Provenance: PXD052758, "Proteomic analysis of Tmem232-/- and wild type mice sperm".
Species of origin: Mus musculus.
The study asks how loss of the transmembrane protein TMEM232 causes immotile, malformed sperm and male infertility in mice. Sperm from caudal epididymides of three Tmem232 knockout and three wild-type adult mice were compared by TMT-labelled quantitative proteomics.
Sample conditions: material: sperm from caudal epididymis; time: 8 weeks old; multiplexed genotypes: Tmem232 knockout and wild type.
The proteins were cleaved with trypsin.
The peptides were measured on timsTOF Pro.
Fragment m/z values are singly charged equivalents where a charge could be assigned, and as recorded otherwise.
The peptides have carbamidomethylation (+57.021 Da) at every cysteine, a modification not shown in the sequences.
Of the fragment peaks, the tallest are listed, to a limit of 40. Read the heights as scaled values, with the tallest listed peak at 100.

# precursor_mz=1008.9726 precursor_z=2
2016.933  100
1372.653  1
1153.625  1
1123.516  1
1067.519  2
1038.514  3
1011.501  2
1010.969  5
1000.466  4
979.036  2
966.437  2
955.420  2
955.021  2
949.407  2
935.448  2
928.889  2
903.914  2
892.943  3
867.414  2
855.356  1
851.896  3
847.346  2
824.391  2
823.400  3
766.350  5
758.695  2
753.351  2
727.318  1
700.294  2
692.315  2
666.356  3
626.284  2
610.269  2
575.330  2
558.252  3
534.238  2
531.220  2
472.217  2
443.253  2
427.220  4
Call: (+26.02)-IASEMAHEAVELTSSEMR (0.40)
Neutral mass: 2015.931 Da
What each peak is: b4 427.220; b5 558.252; y6-H2O 692.315; b7 766.350; y7 823.400; y16^2 903.914; b9 966.437; prec-NH3^2 1000.466; prec 2016.933